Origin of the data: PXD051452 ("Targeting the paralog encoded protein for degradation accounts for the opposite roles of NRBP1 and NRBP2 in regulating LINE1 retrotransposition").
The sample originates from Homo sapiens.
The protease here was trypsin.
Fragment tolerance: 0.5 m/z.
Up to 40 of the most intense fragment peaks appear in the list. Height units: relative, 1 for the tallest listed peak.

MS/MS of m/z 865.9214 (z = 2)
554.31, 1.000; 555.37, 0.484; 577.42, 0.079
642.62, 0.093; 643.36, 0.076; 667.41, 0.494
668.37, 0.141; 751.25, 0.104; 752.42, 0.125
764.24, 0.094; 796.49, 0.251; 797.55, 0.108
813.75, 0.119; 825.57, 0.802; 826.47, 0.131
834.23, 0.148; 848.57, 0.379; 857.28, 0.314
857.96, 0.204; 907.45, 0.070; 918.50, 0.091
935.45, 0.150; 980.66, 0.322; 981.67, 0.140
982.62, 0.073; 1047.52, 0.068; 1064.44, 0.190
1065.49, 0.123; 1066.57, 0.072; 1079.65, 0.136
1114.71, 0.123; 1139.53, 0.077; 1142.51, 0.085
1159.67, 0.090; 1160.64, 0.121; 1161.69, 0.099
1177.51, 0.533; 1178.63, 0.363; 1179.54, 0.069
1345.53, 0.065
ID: NM[Dioxidation]DTSAVLAEIPAGPGR
Assignment confidence: unlikely, 35%
Alternatives: something else, likely, 65%
Precursor neutral mass: 1729.828 Da
Ion assignments:
554.31,y6+
555.37,y6+ M+1
667.41,y7+
668.37,y7+ M+1
751.25,b7+
796.49,y8+
797.55,y8+ M+1
857.28,prec-H2O++
907.45,a9+
918.50,b9-NH3+
935.45,b9+
980.66,y10+
981.67,y10+ M+1
1047.52,b10-NH3+
1064.44,b10+
1065.49,b10+ M+1
1079.65,y11+
1177.51,b11+
1178.63,b11+ M+1
1345.53,b13+